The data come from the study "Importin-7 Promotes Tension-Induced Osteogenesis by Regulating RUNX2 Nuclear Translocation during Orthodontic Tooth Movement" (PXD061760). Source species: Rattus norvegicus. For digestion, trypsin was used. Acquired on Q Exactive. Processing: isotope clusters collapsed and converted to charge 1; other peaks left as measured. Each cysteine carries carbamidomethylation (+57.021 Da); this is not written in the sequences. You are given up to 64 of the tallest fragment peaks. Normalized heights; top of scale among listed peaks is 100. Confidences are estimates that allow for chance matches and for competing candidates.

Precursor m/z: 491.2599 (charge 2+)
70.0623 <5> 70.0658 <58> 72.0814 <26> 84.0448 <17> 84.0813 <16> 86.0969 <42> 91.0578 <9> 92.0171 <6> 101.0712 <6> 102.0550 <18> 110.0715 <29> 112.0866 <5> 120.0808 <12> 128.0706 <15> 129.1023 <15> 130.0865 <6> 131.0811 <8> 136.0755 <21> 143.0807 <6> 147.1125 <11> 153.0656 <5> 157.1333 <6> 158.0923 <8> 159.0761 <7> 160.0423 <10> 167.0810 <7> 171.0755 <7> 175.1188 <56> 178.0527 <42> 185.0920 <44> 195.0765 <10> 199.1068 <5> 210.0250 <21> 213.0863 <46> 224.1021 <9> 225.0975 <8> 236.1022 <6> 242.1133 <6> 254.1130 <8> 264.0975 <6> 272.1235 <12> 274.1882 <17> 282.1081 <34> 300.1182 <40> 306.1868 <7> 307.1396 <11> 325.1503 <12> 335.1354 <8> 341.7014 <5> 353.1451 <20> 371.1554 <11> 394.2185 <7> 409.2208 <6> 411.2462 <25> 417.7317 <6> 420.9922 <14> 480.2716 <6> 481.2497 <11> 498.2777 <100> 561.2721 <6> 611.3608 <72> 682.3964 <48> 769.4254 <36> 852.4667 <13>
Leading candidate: [Delta:H(2)C(2)]-EGSALSHVR
Reliability: favoured, 70%
Other contenders: anything else (outside chance, 30%)
Neutral mass: 980.505 Da
Fragment assignments: 175.1188 [y1] | 274.1882 [y2] | 411.2462 [y3] | 498.2777 [y4] | 611.3608 [y5] | 306.1868 [y5(2+)] | 682.3964 [y6] | 341.7014 [y6(2+)] | 769.4254 [y7] | 213.0863 [b2] | 300.1182 [b3] | 371.1554 [b4] | 158.0923 [y1-NH3] | 394.2185 [y3-NH3] | 480.2716 [y4-H2O] | 481.2497 [y4-NH3] | 195.0765 [b2-H2O] | 282.1081 [b3-H2O] | 353.1451 [b4-H2O] | 128.0706 [a1] | 185.0920 [a2] | 272.1235 [a3] | 131.0811 [int SA-CO] | 159.0761 [int SA] | 225.0975 [int SH] | 409.2208 [int ALSH] | 72.0814 [Imm-V] | 84.0448 [Imm-E-H2O] | 86.0969 [Imm-L/I] | 102.0550 [Imm-E] | 110.0715 [Imm-H] | 112.0866 [Imm-R-NH3]